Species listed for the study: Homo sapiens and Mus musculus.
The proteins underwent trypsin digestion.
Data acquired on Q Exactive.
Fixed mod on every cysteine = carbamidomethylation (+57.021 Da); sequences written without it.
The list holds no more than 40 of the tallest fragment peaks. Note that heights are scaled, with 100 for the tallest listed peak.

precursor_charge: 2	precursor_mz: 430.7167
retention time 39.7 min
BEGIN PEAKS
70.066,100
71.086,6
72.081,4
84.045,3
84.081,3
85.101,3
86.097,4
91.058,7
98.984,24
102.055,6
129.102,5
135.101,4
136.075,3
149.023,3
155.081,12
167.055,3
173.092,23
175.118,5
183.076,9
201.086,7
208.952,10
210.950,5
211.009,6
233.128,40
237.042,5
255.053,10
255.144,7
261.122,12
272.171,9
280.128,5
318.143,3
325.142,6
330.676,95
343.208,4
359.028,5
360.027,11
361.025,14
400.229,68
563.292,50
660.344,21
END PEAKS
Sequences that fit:
#1 EAPYGAPR | high, 99%
Molecular formula: C38H57N11O12
Calculated monoisotopic mass: 859.4188 Da
Explained intensity: 76%
Cleavages seen: 6 of 7
Source protein: Latent-transforming growth factor beta-binding protein 4 (LTBP4, Q8N2S1)
Location: 1463-1470
Species: Homo sapiens
Observed mass: 859.419 Da
Stretches of unproven order: E1-A2
Ion assignments: immonium P at 70.066, immonium E-H2O at 84.045, a1 at 102.055, immonium Y at 136.075, a2 at 173.092, y1 at 175.118, b2-H2O at 183.076, b2 at 201.086, internal PY-CO at 233.128, y2-NH3 at 255.144, internal PY at 261.122, y2 at 272.171, b3-H2O at 280.128, internal PYG at 318.143, y6²⁺ at 330.676, y3 at 343.208, y4 at 400.229, y5 at 563.292, y6 at 660.344